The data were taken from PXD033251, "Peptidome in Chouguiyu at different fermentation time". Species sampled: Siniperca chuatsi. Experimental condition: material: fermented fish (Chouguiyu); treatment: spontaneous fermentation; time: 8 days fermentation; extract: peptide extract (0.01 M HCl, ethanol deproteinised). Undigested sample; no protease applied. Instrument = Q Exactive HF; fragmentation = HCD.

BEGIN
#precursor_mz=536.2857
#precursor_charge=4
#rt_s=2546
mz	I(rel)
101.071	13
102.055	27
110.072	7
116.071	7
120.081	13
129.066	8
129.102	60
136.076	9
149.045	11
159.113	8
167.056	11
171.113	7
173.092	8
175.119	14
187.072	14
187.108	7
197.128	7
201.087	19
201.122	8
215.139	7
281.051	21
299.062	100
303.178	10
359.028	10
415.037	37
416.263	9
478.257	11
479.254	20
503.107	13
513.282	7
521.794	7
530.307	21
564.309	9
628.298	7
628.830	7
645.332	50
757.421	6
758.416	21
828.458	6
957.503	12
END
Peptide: KKQADSVAELGEQIDNLQR [99%]
Modified residues: none | Formula: C89H152N28O33 | Precursor mass error: +2.8 ppm | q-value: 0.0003 | Measured neutral mass: 2141.114 Da
Identified fragments: 175.119 (y1) | 303.178 (y2) | 416.263 (y3) | 530.307 (y4) | 645.332 (y5) | 758.416 (y6) | 129.102 (b2^2) | 757.421 (b7) | 828.458 (b8) | 957.503 (b9) | 479.254 (b9^2) | 564.309 (b11^2) | 628.830 (b12^2) | 513.282 (y4-NH3) | 159.113 (internal SV-CO) | 171.113 (internal VA) | 173.092 (internal AE-CO) | 187.072 (internal AD) | 187.108 (internal SV) | 201.087 (internal AE) | 101.071 (immonium Q) | 102.055 (immonium E)